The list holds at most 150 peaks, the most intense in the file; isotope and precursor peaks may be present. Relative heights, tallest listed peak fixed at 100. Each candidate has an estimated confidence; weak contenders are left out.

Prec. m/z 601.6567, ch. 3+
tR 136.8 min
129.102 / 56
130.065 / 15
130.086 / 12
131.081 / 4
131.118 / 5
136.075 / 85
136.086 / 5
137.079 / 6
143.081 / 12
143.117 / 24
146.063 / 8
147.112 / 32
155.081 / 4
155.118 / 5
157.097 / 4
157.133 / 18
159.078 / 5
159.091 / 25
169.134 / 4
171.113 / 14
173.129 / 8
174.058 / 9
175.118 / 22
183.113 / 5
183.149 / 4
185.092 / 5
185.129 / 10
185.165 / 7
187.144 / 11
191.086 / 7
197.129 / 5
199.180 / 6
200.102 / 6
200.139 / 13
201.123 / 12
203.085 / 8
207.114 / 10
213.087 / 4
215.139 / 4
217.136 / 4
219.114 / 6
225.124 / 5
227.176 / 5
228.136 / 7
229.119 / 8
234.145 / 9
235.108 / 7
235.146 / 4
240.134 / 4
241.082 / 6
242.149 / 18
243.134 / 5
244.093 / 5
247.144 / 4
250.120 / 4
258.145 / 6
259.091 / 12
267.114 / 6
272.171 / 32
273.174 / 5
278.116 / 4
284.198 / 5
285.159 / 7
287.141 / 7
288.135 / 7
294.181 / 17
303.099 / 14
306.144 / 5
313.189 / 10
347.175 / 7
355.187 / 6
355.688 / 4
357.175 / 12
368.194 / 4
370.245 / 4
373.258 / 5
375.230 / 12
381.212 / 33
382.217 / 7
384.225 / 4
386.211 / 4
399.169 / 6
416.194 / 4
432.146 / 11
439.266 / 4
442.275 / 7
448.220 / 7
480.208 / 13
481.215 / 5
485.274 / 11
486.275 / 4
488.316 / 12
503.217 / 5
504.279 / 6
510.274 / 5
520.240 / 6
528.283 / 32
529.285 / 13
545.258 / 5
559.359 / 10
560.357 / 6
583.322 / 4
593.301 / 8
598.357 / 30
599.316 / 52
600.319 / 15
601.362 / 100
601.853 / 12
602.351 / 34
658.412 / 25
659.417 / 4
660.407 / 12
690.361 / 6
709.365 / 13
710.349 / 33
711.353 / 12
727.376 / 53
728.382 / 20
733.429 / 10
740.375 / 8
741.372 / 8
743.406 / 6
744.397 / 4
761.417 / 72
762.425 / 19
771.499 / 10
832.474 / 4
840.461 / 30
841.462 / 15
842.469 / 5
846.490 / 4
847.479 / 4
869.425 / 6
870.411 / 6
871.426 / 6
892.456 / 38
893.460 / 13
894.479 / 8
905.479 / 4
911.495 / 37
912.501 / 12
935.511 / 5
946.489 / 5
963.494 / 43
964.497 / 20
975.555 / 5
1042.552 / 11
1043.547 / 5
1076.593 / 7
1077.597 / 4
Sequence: KLQDLYMALQAFSFK 99%
Modifications: none; Calculated monoisotopic mass: 1801.9437 Da; Backbone bonds with an ion: 12 of 14; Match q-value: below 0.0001; Observed mass: 1801.948 Da; Residues the ladder does not order: K1-Q3
Peak identities:
129.102 y1-H2O
130.086 y1-NH3
136.075 Y immonium
137.079 Y immonium iso1
147.112 y1
157.133 internal AL-CO
185.129 internal AL
200.102 internal QA
201.123 internal DL-CO
203.085 internal MA
207.114 internal FS-CO
219.114 internal AF
229.119 internal DL
235.108 internal FS
242.149 internal LQ
244.093 internal QD
288.135 internal AFS-H2O
294.181 y2
306.144 internal AFS
313.189 internal ALQ
355.187 y6-H2O²⁺
355.688 y6-H2O²⁺ iso1
357.175 internal LQD
370.245 b3
381.212 y3
382.217 y3 iso1
384.225 internal ALQA
485.274 b4
486.275 b4 iso1
510.274 y4-H2O
520.240 internal QDLY
528.283 y4
529.285 y4 iso1
598.357 b5
599.316 y5
600.319 y5 iso1
709.365 y6-H2O
710.349 y6-NH3
711.353 y6-NH3 iso1
727.376 y6
728.382 y6 iso1
743.406 b6-H2O
744.397 b6-NH3
761.417 b6
762.425 b6 iso1
840.461 y7
841.462 y7 iso1
842.469 y7 iso2
892.456 b7
893.460 b7 iso1
894.479 y8-NH3
911.495 y8
912.501 y8 iso1
963.494 b8
964.497 b8 iso1

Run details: Species in the dataset: Homo sapiens and Mus musculus. Proteins were subjected to digestion with trypsin. Data were collected on Q Exactive.